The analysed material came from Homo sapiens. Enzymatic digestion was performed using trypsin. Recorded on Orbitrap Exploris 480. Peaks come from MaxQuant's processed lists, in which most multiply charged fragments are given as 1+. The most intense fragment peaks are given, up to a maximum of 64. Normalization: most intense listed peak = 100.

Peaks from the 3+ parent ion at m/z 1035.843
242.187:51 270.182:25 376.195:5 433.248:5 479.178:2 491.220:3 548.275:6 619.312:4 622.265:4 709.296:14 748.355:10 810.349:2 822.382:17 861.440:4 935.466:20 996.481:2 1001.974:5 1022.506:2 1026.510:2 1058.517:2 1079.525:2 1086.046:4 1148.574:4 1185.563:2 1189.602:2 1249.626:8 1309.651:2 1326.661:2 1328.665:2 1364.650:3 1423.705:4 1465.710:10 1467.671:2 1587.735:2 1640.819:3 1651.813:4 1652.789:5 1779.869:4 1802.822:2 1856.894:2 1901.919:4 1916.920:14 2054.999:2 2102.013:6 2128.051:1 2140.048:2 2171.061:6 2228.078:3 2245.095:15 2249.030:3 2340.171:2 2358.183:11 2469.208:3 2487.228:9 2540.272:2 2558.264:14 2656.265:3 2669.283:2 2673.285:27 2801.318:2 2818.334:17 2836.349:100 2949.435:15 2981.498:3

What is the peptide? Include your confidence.
- [+57.0215]-VLYDAEISQIHQSVTDTNVILSMDNSR (85%)

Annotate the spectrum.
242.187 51 a2
270.182 25 b2
376.195 5 y3
433.248 5 b3
479.178 2 internal YDAE
491.220 3 y4
548.275 6 b4
619.312 4 b5
622.265 4 y5
709.296 14 y6
748.355 10 b6
810.349 2 unassigned
822.382 17 y7
861.440 4 b7
935.466 20 y8
996.481 2 unassigned
1001.974 5 unassigned
1022.506 2 unassigned
1026.510 2 unassigned
1058.517 2 b9-H2O
1079.525 2 y19++
1086.046 4 b19++
1148.574 4 y10
1185.563 2 unassigned
1189.602 2 b10
1249.626 8 y11
1309.651 2 b11-NH3
1326.661 2 b11
1328.665 2 unassigned
1364.650 3 y12
1423.705 4 unassigned
1465.710 10 y13
1467.671 2 unassigned
1587.735 2 unassigned
1640.819 3 b14
1651.813 4 y15
1652.789 5 unassigned
1779.869 4 y16
1802.822 2 unassigned
1856.894 2 b16
1901.919 4 unassigned
1916.920 14 y17
2054.999 2 unassigned
2102.013 6 unassigned
2128.051 1 unassigned
2140.048 2 y19-H2O
2171.061 6 b19
2228.078 3 y20-NH3
2245.095 15 y20
2249.030 3 unassigned
2340.171 2 y21-H2O
2358.183 11 y21
2469.208 3 y22-H2O
2487.228 9 y22
2540.272 2 y23-H2O
2558.264 14 y23
2656.265 3 y24-NH3
2669.283 2 unassigned
2673.285 27 y24
2801.318 2 unassigned
2818.334 17 y25-H2O
2836.349 100 y25
2949.435 15 y26
2981.498 3 unassigned